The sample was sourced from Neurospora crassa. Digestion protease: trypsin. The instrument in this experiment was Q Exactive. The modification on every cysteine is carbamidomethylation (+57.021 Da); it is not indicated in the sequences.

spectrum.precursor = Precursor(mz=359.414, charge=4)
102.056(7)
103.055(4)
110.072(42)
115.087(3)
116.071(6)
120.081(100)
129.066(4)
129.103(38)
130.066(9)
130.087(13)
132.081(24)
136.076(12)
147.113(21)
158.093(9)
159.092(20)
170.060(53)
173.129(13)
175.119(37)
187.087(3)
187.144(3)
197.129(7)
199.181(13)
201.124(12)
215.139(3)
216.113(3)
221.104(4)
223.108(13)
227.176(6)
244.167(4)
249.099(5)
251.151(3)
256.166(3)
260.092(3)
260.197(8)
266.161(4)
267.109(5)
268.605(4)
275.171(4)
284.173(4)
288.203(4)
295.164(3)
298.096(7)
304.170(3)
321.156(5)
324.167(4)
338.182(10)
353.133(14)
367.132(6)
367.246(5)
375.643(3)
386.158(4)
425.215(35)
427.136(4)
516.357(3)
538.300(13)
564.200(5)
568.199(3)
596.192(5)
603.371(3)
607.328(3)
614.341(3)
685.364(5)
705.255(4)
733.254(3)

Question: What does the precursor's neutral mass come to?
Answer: 1433.627 Da, where the mass equals 4 times (m/z − 1.00728).

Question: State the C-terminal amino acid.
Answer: Arginine (R).

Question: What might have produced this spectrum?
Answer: WCHEHFLSYR (99%)

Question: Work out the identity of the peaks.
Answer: 175.119 -> y1, 338.182 -> y2, 425.215 -> y3, 538.300 -> y4, 685.364 -> y5, 375.643 -> b5++, 158.093 -> y1-NH3, 321.156 -> y2-NH3, 173.129 -> internal LS-CO, 201.124 -> internal LS, 249.099 -> internal HE-H2O, 267.109 -> internal HE, 298.096 -> internal CH, 564.200 -> internal CHEH, 102.056 -> Imm-E, 110.072 -> Imm-H, 120.081 -> Imm-F, 136.076 -> Imm-Y, 159.092 -> Imm-W

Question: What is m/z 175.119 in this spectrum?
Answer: m/z 175.119 is labelled y1, which refers to the last residue (R), charge 1+.